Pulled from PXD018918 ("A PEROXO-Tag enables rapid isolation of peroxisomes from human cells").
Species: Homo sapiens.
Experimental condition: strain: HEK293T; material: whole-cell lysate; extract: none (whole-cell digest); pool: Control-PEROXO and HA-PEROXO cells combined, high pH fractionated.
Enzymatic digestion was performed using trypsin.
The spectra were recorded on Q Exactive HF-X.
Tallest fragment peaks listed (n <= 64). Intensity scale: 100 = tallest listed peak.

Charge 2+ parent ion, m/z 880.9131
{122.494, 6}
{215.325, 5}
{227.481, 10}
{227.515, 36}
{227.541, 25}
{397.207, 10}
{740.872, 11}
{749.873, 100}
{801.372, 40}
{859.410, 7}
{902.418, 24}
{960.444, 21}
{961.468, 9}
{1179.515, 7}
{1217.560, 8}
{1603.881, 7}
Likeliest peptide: C[Methylthio]IPALDSLTPANEDQK (90%)
Calculated monoisotopic mass: 1759.8121 Da | Error: -0.2 ppm | Backbone bonds with an ion: 4 of 15 | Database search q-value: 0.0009 | Protein: 60 kDa heat shock protein, mitochondrial (HSPD1, P10809) | Location: 447-462 | Observed mass: 1759.812 Da
Identified fragments:
397.207 → internal-PALD
740.872 → y14-H2O++
749.873 → y14++
801.372 → y7
859.410 → b8
902.418 → y8
960.444 → b9
1217.560 → y11